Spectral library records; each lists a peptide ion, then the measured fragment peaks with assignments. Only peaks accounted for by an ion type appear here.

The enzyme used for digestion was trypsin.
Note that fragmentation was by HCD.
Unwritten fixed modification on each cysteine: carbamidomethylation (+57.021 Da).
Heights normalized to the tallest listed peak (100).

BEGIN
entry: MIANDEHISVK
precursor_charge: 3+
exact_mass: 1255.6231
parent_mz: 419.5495
Mass	rel_int	ion
147.113	47	y1
157.134	12	internal IA-CO
158.093	6	internal AN-CO
185.129	10	internal IA
186.088	10	internal AN
217.137	100	a2
223.155	33	internal HI-CO
230.078	5	internal ND
245.132	9	b2
246.183	5	y2
251.151	16	internal HI
301.116	7	internal AND
333.217	19	y3
356.706	6	y6 2+
414.216	5	y7 2+
446.300	9	y4
462.726	8	y8-NH3 2+
471.239	17	y8 2+
498.244	8	y9-NH3 2+
506.759	16	y9 2+
583.358	16	y5
712.401	11	y6
827.432	23	y7
941.472	13	y8
1012.513	8	y9
END
Reliability: firm

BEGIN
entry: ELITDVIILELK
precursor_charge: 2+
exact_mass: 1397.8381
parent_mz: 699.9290
Mass	rel_int	ion
147.114	25	y1
199.180	15	internal LI-CO
215.141	100	a2
227.178	18	internal LI
243.135	79	b2
260.198	18	y2
316.153	21	internal TDV
371.232	13	y3-H2O
389.238	16	y3
502.320	27	y4
615.413	36	y5
942.586	25	y8
1043.629	59	y9
1156.724	24	y10
END
Reliability: firm